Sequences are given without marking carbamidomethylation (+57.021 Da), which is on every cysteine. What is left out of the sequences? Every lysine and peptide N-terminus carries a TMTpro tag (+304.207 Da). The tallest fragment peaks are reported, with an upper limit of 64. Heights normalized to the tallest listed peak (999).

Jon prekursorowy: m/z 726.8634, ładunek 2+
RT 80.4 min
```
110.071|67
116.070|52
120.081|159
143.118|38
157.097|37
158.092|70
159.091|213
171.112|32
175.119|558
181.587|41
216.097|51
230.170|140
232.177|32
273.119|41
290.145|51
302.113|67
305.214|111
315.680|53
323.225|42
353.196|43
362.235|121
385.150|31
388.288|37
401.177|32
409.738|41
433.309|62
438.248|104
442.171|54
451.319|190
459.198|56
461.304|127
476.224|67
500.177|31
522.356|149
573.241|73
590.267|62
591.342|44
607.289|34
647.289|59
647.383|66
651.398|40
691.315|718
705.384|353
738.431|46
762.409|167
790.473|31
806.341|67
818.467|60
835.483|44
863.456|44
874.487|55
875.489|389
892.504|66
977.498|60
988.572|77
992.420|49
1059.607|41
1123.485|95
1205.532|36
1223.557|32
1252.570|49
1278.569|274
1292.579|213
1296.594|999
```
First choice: GVWDTNWDR - 0.99
Modified residues: only the fixed ones
Calculated monoisotopic mass: 1451.7118 Da
Mass error: +0.3 ppm
Bonds covered: 8 of 8
Source protein: Serine/threonine-protein phosphatase PGAM5, mitochondrial (Pgam5, Q8BX10)
Protein's organism: Mus musculus
Peak assignments: 158.092: y1-17 | 159.091: imm(W) | 175.119: y1 | 273.119: y2-17 | 290.145: y2 | 305.214: whole tag | 362.235: b1 | 433.309: a2 | 459.198: y3-17 | 461.304: b2 | 476.224: y3 | 573.241: y4-17 | 590.267: y4 | 647.383: b3 | 691.315: y5 | 762.409: b4 | 806.341: y6 | 863.456: b5 | 977.498: b6 | 992.420: y7
Further peaks fit a co-eluting peptide: GAGTGGLGLAVEGPSEAK (3+, m/z 727.08): 451.319: y1 | 522.356: y2 | 591.342: b4 | 651.398: y3 | 705.384: b6 | 738.431: y4 | 818.467: b7 | 835.483: y5 | 875.489: b8 | 892.504: y6 | 988.572: b9 | 1059.607: b10

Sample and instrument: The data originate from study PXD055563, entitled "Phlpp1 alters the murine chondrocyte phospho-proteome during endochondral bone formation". The specimen is from Mus musculus. The study asks whether the phosphatases Phlpp1 and Phlpp2 regulate endochondral ossification and how their loss changes chondrocyte signaling. Chondrocytes from wild type, Phlpp1-/-, Phlpp2-/- and Phlpp1/2 double knockout mice were profiled by TMTpro-multiplexed total and phospho-proteomics, alongside transcriptomics. Recorded for this sample: material: chondrocytes; extract: total protein (unenriched); fraction: 03. The protease here was trypsin. The data come from Orbitrap Fusion Lumos.